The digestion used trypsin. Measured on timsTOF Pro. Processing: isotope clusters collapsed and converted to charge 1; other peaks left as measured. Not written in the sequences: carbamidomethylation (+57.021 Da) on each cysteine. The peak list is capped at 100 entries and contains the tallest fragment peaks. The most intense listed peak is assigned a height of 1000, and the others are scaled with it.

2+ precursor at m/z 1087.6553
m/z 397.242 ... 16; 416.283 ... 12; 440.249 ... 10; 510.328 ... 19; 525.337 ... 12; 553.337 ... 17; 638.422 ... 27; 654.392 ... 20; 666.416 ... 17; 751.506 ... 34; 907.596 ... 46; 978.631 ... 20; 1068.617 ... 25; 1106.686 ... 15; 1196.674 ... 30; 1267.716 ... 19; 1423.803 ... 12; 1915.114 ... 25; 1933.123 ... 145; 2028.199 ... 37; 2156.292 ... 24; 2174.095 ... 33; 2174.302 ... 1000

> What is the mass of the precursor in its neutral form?
Take the m/z, subtract 1.00728, multiply what remains by 2, and you get 2173.296 Da.

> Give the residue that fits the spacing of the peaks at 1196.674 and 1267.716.
Gap of 71.042 observed, consistent with residue mass 71.037 for alanine (A).

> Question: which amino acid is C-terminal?
Residue: lysine (K).

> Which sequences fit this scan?
LKPSVIIGVAGAGPLFTHGVIK
Est. probability: 99%
Close rivals: none close

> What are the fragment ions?
2174.30: p; 1933.12: y(20); 907.60: b(9); 2028.20: b(21); 751.51: b(7); 1196.67: y(12); 638.42: b(6); 1915.11: b(20); 1068.62: y(10); 978.63: b(10); 654.39: y(6); 510.33: int. PSVII; 1267.72: y(13); 397.24: int. PSVI; 1106.69: b(12); 525.34: b(5); 416.28: y(4); 1423.80: y(15)

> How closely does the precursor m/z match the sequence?
The m/z should be 1087.6566 in theory, so the error is -1.2 ppm.

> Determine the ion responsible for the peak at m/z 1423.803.
m/z 1423.803 represents y(15), namely the last 15 residues (GVAGAGPLFTHGVIK), charge 1+.

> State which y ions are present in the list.
y4, y6, y10, y12, y13, y15 and y20.